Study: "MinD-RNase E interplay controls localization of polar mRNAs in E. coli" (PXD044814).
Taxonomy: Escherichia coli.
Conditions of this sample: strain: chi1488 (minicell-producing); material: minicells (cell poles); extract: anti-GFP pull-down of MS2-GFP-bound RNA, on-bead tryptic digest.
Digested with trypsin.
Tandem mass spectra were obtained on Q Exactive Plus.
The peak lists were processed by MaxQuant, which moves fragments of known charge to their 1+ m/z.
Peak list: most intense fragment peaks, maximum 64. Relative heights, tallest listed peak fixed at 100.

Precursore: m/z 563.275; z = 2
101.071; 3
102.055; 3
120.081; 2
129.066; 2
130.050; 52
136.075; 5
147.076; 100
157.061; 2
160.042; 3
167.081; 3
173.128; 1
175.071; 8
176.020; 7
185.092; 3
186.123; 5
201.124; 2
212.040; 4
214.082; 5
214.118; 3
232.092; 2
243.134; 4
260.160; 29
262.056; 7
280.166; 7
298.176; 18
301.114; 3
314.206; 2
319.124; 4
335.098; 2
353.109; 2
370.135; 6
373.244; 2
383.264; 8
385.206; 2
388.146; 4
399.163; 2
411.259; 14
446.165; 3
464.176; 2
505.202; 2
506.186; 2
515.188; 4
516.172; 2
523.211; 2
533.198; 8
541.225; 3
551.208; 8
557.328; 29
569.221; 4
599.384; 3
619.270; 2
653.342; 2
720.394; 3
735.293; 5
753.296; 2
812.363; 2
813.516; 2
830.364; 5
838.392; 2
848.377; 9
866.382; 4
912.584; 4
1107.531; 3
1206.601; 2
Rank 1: SSGSSYPSLLQ
ID confidence: almost certain
Chemical formula: C48H76N12O19; Calculated monoisotopic mass: 1124.5350 Da; From protein: Trypsin (P00761); Location: 134-144; Organism: Sus scrofa; Precursor neutral mass: 1124.535 Da
Explained peaks: 101.071: Imm-Q; 129.066: y1-18; 130.050: y1-17; 136.075: Imm-Y; 147.076: y1; 157.061: b2-18; 167.081: int. PS-18; 173.128: int. SL-28; 175.071: b2; 185.092: int. PS; 201.124: int. SL; 214.082: b3-18; 232.092: b3; 243.134: y2-17; 260.160: y2; 280.166: int. PSL-18; 298.176: int. PSL; 301.114: b4-18; 314.206: int. SLL; 319.124: b4; 373.244: y3; 388.146: b5-18; 411.259: int. PSLL; 541.225: a6; 551.208: b6-18; 557.328: y5; 569.221: b6; 720.394: y6; 735.293: b8-18; 753.296: b8; 838.392: a9; 848.377: b9-18; 866.382: b9